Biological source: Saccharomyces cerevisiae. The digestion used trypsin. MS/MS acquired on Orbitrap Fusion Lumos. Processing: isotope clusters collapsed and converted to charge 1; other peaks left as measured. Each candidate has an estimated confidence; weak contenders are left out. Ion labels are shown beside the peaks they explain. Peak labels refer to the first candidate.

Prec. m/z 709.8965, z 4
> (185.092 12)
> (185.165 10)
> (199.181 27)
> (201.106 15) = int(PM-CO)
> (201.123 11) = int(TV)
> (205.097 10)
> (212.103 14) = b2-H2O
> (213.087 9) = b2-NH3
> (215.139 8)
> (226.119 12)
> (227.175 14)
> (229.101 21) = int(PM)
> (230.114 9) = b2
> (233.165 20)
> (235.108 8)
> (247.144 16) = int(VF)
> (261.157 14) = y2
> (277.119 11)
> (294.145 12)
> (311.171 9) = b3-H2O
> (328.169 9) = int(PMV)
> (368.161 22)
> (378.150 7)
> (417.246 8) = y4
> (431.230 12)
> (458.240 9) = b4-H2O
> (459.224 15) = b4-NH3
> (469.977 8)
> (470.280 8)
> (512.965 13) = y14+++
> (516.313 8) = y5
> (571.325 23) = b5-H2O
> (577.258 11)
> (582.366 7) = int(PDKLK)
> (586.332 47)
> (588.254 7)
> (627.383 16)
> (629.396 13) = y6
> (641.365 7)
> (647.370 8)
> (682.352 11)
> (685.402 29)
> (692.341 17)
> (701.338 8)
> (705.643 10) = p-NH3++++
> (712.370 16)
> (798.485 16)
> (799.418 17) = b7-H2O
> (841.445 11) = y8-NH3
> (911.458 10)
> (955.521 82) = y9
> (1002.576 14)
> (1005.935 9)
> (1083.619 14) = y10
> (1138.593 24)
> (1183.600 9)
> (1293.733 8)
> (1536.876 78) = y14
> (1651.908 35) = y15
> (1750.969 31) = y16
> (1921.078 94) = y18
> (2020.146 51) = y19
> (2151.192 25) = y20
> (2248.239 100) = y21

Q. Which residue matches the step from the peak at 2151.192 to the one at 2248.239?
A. The residue mass of proline (P) is 97.053, which matches the gap of 97.047.

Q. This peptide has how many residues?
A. 26 residues long.

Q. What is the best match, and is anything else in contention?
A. QTVFLPMVGLVDPDKLKPNDLVGVNK
Probability: 0.99
Also possible: nothing close

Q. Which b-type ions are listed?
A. b2.

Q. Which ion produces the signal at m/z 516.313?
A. m/z 516.313 = y5; the last 5 residues (VGVNK), charge 1+.